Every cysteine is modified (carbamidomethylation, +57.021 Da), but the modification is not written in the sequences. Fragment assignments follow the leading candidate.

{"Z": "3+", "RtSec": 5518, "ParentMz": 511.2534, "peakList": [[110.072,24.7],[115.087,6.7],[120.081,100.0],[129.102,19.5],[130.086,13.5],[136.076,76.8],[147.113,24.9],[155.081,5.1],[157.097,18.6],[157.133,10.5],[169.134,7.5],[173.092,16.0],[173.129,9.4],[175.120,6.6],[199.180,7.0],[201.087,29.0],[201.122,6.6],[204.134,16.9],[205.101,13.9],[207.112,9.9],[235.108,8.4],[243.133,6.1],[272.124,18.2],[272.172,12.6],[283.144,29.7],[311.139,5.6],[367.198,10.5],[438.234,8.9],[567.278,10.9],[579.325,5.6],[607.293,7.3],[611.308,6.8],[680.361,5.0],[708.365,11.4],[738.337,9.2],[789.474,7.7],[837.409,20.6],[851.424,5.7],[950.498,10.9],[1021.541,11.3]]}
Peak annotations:
- y1 +K, 147.11
- y4 +ERF, 579.33
- y5 +E, 708.37
- y6 +E, 837.41
- y7 +L, 950.50
- y8 +A, 1021.54
- y10(2+) +AE, 611.31
- b2 +FY, 311.14
- y1-H2O, 129.10
- y1-NH3, 130.09
- y9-NH3(2+), 567.28
- a2, 283.14
- internal-AE-CO, 173.09
- internal-AE, 201.09
- internal-YA-CO, 207.11
- internal-YA, 235.11
- internal-LE, 243.13
- internal-AEA, 272.12
- imm. F, 120.08
- imm. Y, 136.08
Match: FYAEALEEERFK, confident, 99%
Mods: none | Theoretical neutral mass: 1530.7355 Da | Precursor mass error: +1.9 ppm | Explained intensity: 68% | Cleavages seen: 7 of 11 | Protein: Transmembrane and coiled-coil domains protein 2 (C15H9.4, Q18025) | Position in protein: 304-315 | Protein's organism: Caenorhabditis elegans

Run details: Organisms in this study: Caenorhabditis elegans and Homo sapiens. Peptides were generated by digestion with trypsin. Fragmentation was carried out by HCD, with Q Exactive HF as the instrument.